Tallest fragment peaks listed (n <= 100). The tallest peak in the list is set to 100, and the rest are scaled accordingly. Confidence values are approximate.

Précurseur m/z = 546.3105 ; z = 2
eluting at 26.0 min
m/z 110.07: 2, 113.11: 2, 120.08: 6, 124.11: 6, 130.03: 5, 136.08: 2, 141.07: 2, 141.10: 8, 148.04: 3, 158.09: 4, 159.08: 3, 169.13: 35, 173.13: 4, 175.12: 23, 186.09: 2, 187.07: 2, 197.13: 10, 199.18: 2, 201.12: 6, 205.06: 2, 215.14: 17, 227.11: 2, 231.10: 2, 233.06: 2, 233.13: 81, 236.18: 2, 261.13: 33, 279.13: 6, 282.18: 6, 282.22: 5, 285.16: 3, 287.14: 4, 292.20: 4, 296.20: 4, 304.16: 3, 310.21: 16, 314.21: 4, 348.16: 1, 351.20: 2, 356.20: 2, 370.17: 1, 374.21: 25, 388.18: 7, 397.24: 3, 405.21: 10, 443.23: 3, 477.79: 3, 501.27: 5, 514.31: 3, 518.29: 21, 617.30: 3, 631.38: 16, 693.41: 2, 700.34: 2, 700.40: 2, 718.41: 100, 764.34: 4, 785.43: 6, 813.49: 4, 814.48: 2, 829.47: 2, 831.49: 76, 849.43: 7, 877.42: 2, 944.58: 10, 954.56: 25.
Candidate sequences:
#1 M(+15.99)LISILTER	99%
PTMs: oxidation on M1
Molecular formula: C47H86N12O15S
Theoretical neutral mass: 1090.6056 Da
Cleavages seen: 8 of 8
From protein: Annexin A3 (ANXA3, P12429)
Position in protein: 40-48
Assignments: y6 (718.41), a2 (233.13), y7 (831.49), b2 (261.13), b3 (374.21), y1 (175.12), y4 (518.29), int(LT) (215.14), y5 (631.38), b3-CH4SO (310.21), y8 (944.58), b2-CH4SO (197.13), y3 (405.21), y3-NH3 (388.18), int(IS) (201.12), y4-NH3 (501.27), y2-NH3 (287.14), y7-H2O (813.49), int(LIS-H2O) (296.20), int(LIS) (314.21), y1-NH3 (158.09), int(IS-CO) (173.13), precursor-CH4SO^2 (514.31), y2 (304.16), b4-H2O (443.23), b4-CH4SO (397.24), int(TE) (231.10), y6-H2O (700.40), b3-H2O (356.20)

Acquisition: The sample derives from Homo sapiens. Sample details: material: sputum. Digestion protease: trypsin. The mass spectrometer used for acquisition was Q Exactive HF.